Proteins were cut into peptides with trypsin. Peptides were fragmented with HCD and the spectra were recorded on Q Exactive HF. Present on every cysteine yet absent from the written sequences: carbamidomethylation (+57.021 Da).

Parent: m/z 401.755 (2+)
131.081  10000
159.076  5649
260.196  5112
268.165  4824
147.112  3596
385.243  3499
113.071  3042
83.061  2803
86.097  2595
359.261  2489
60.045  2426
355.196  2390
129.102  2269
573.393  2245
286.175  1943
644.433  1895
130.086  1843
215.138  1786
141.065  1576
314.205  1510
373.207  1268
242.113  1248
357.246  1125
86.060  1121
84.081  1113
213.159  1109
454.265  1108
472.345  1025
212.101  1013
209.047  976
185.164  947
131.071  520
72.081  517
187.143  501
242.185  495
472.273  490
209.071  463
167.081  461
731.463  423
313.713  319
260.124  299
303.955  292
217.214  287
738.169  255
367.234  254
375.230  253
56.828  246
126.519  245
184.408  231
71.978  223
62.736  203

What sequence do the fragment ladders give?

Taking the precursor at m/z 401.755 with its charge of 2+, we get a neutral mass of 801.495 Da.

y fragments, read from the C-terminus, starting with one water and one proton (19.018):
y1 147.112: +128.094 = K
y2 260.196: +113.084 = L/I
y3 359.261: +99.065 = V
y4 472.345: +113.084 = L/I
y5 573.393: +101.048 = T
y6 644.433: +71.040 = A
y7 731.463: +87.030 = S
Step from the final y ion to the whole peptide (MH+): 71.04 = A

With a calculated mass of 801.496 Da, ASATLVIK is the matched peptide. The masses do not tell L from I, so that choice is not read from the ladders.

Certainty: 0.99
Assignments:
147.112,y1+
260.196,y2+
359.261,y3+
472.345,y4+
573.393,y5+
644.433,y6+
731.463,y7+
159.076,b2+
129.102,y1-H2O+
130.086,y1-NH3+
242.185,y2-H2O+
313.713,y6-H2O++
314.205,y6-NH3++
141.065,b2-H2O+
212.101,b3-H2O+
131.081,a2+
185.164,internal-LV-CO
187.143,internal-TL-CO
213.159,internal-LV
215.138,internal-TL
242.113,internal-SAT-H2O
260.124,internal-SAT
268.165,internal-ATL-H2O
286.175,internal-ATL
373.207,internal-SATL
385.243,internal-ATLV
60.045,S immonium
72.081,V immonium
84.081,K-NH3 immonium
86.097,L/I immonium